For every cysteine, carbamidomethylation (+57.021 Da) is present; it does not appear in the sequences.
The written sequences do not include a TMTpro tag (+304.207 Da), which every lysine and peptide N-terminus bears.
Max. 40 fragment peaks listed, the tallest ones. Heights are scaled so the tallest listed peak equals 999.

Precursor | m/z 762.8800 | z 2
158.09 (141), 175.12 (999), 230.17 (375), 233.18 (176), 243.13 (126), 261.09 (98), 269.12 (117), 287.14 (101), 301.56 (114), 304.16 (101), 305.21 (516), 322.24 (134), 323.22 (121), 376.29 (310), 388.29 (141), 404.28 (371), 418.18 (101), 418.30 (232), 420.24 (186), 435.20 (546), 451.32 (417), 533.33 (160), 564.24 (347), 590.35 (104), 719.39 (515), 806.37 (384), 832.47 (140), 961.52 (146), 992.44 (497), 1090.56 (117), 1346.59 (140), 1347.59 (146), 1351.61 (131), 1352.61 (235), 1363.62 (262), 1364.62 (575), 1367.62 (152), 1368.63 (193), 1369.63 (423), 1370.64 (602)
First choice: VEGELEEMER (0.99)
PTMs: only the fixed ones; Precursor mass error: -0.5 ppm; Bond coverage: 9 of 9; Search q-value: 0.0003; Organism: Rattus norvegicus; Measured neutral mass: 1523.745 Da
Assignments: [(175.12, "y1"), (304.16, "y2"), (435.20, "y3"), (564.24, "y4"), (806.37, "y6"), (992.44, "y8"), (404.28, "b1"), (533.33, "b2"), (590.35, "b3"), (719.39, "b4"), (832.47, "b5"), (961.52, "b6"), (1090.56, "b7"), (158.09, "y1-NH3"), (287.14, "y2-NH3"), (418.18, "y3-NH3"), (376.29, "a1"), (243.13, "int. EL"), (261.09, "int. EM"), (305.21, "cleaved tag")]

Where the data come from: The sample was obtained from Rattus norvegicus. The sample: material: whole brain. Digestion protease: trypsin. Run on Orbitrap Fusion, fragmented with HCD.